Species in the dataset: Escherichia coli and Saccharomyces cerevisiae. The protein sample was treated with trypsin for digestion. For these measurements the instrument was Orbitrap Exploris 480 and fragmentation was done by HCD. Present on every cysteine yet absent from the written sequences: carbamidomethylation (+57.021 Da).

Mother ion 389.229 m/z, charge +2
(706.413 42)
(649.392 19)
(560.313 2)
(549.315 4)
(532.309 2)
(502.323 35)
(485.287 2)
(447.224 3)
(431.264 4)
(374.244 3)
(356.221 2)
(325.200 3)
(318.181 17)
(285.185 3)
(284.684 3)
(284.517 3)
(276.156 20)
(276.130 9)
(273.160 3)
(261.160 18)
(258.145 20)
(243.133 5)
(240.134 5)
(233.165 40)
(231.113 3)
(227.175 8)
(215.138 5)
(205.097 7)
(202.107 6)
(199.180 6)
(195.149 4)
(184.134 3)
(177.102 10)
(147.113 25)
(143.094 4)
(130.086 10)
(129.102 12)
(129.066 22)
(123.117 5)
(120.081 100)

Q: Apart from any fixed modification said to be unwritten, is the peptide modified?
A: Nope.

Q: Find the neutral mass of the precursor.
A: From (m/z − 1.00728) × 2 we get 776.443 Da.

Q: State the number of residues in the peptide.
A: Peptide length = 7 residues.

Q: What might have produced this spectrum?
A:
- AGFLLEK - high, 98%

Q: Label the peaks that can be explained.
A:
y1	147.113
y2	276.156
y4	502.323
y5	649.392
y5++	325.200
y6	706.413
b2	129.066
y1-H2O	129.102
y1-NH3	130.086
y2-H2O	258.145
int GF-CO	177.102
int LL-CO	199.180
int GF	205.097
int LE-CO	215.138
int LL	227.175
int FL-CO	233.165
int LE	243.133
int FL	261.160
int GFL	318.181
int FLL	374.244
int GFLL	431.264
immonium F	120.081

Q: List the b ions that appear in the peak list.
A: b2.